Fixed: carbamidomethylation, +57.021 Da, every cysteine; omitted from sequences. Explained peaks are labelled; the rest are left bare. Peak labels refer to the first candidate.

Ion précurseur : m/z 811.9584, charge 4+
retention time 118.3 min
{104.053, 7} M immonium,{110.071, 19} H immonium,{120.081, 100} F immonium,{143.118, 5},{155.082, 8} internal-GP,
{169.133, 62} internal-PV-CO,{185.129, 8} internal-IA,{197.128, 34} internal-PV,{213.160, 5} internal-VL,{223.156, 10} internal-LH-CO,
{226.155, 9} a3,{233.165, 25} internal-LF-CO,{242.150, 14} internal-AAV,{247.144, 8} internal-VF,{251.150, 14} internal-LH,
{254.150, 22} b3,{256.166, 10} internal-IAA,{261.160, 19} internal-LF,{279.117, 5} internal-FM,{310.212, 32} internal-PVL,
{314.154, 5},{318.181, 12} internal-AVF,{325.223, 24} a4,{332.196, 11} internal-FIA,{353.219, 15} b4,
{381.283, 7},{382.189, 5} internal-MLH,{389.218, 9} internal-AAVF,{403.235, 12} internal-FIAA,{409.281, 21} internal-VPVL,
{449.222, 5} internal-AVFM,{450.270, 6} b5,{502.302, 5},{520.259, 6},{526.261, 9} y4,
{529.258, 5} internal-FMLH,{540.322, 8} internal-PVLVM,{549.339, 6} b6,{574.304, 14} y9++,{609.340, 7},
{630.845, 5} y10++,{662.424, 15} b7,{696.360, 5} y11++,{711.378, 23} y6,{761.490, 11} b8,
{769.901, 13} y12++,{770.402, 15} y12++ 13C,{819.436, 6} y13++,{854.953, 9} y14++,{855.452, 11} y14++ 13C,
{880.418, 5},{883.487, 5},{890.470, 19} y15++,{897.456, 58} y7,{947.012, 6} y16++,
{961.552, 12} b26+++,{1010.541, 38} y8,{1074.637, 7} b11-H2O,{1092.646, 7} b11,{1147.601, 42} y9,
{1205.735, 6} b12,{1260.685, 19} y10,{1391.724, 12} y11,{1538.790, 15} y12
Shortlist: {"VGPVPVLVMSLLFIAAVFMLHIWGKYTRS": "98%"}
Mods: none; Calculated mass: 3243.8069 Da; Precursor error: -0.7 ppm; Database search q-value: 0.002; Species: Mus musculus; Neutral mass: 3243.804 Da

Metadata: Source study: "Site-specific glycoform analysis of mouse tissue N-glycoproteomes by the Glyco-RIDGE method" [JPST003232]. Material from Mus musculus was analysed. The study maps site-specific N-glycoforms across six mouse tissues (kidney, liver, pancreas, spleen, stomach, testis) to compare glycan heterogeneity between tissues. It uses an MS1-based glycopeptide detection method (Glyco-RIDGE). Glycopeptides were desialylated and some were fractionated on reversed-phase (ODS) before LC-MS. The sample: material: liver. Protease: trypsin. The data come from LTQ Orbitrap Velos.